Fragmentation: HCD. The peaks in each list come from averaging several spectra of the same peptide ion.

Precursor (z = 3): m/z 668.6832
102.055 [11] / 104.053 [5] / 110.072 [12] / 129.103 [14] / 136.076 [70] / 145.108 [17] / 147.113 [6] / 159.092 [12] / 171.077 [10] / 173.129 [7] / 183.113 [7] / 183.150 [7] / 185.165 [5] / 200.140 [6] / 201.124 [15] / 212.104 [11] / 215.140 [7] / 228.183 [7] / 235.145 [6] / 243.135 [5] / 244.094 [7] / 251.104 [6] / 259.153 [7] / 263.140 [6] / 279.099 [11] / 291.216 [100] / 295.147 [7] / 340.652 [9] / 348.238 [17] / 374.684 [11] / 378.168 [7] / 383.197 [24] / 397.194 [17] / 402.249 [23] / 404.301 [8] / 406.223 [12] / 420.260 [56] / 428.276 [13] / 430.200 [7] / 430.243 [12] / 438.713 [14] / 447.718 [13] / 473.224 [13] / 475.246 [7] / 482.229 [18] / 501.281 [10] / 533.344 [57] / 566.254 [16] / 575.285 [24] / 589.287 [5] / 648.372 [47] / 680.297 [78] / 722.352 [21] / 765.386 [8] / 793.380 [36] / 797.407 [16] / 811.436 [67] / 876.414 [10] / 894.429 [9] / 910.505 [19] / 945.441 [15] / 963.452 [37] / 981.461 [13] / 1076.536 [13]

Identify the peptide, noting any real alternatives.
(itraq4)-NFC(cam)NITSLVYDIEK(itraq4), 99%

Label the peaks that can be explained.
102.055 is E immonium, 136.076 is Y immonium, 145.108 is whole tag, 173.129 is internal SL-CO, 183.113 is internal SL-H2O, 201.124 is internal SL, 215.140 is internal IT, 235.145 is internal VY-CO, 243.135 is internal IE, 251.104 is internal YD-CO, 259.153 is b1, 263.140 is internal VY, 279.099 is internal YD, 291.216 is y1, 378.168 is internal VYD, 402.249 is y2-H2O, 406.223 is b2, 420.260 is y2, 533.344 is y3, 566.254 is b3, 648.372 is y4, 680.297 is b4, 765.386 is a5, 793.380 is b5, 811.436 is y5, 876.414 is b6-H2O, 894.429 is b6, 910.505 is y6, 963.452 is b7-H2O, 981.461 is b7, 1076.536 is b8-H2O

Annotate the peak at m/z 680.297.
The peak at m/z 680.297 is the ion b4, which here means the first 4 residues (NFCN), charge 1+.

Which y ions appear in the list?
y1, y2, y3, y4, y5 and y6.

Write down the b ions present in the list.
b1, b2, b3, b4, b5, b6 and b7.